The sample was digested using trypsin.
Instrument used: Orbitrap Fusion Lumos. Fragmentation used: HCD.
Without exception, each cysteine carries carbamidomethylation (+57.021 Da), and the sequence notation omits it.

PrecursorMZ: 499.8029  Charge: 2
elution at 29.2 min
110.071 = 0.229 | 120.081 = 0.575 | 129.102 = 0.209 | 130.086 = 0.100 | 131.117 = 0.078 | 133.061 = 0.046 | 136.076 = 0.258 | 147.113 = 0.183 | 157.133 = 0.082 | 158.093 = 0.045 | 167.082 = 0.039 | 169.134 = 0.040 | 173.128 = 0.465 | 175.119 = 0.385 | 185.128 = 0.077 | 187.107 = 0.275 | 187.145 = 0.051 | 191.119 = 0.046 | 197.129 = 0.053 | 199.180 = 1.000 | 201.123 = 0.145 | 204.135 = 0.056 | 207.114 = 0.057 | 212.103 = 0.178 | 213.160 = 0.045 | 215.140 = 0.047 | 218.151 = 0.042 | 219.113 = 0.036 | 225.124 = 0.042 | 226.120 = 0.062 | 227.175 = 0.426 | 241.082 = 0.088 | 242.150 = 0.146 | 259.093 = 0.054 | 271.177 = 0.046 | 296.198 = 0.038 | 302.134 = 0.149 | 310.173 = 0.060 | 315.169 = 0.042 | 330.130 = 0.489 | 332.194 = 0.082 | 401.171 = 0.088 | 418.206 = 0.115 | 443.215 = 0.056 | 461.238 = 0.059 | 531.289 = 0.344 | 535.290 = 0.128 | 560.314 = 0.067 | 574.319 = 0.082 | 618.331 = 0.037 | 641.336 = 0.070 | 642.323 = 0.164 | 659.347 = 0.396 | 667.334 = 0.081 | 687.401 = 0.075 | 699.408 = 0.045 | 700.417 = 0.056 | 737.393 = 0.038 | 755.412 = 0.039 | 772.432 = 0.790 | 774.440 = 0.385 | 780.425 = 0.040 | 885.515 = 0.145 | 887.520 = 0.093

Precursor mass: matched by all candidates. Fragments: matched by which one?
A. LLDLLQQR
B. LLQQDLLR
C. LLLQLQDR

Answer: C
b and y ions that find a matching peak: 4 for A, 4 for B and 7 for C.

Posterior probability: 99%
Peak annotations: 175.119 = y1, 418.206 = y3, 531.289 = y4, 659.347 = y5, 772.432 = y6, 885.515 = y7, 227.175 = b2, 158.093 = y1-NH3, 641.336 = y5-H2O, 642.323 = y5-NH3, 199.180 = a2, 242.150 = internal-LQ